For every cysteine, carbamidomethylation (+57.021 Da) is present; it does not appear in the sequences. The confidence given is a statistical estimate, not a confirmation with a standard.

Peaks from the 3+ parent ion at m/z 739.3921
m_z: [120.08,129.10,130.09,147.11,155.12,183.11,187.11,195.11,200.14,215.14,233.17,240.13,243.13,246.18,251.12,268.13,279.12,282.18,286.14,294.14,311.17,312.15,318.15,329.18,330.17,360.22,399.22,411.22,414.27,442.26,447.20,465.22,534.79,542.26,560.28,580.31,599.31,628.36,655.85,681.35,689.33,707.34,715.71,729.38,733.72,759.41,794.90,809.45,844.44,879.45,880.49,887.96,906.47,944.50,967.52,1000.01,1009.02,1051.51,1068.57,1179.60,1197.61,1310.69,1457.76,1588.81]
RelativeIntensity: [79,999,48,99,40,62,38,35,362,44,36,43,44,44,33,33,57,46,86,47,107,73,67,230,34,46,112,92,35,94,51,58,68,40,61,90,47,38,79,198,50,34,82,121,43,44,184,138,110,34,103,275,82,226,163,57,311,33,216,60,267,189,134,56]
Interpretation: AKELSVMFIETSAKTGYNVK (confidence 0.99)
Molecular formula: C99H162N24O31S
Mass error: -0.6 ppm
From protein: Ras-related protein Rab-6B (RAB6B, Q9NRW1)
Location: 145-164
Protein's organism: Homo sapiens
Residues whose order the peaks leave open: G16-Y17
Peak identities:
129.10: y1-H2O
200.14: b2
1009.02: y18^2
887.96: y16^2
1197.61: y11
329.18: b3
944.50: y17^2
1068.57: y10
681.35: y6
1310.69: y12
794.90: y14^2
967.52: y9
809.45: y7
1457.76: y13
729.38: y13^2
844.44: y15^2
311.17: b3-H2O
880.49: y8
147.11: y1
442.26: b4
580.31: y5
906.47: b8
715.71: y19^3
120.08: imm. F
655.85: y12^2
312.15: b3-NH3
534.79: y10^2
318.15: int(SVM)
183.11: b2-NH3
1179.60: y11-H2O
465.22: int(SVMF)
1000.01: y18-H2O^2
279.12: int(MF)
1588.81: y14
130.09: y1-NH3
599.31: y11^2
360.22: y3
243.13: int(EL)
215.14: int(EL-CO)
246.18: y2
759.41: b7
733.72: p-NH3^3
187.11: int(SV)
628.36: b6
414.27: a4
879.45: y16-NH3^2
330.17: int(ELS)
251.12: int(MF-CO)

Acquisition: The sample comes from Homo sapiens. Digested with trypsin. Fragmentation used: HCD.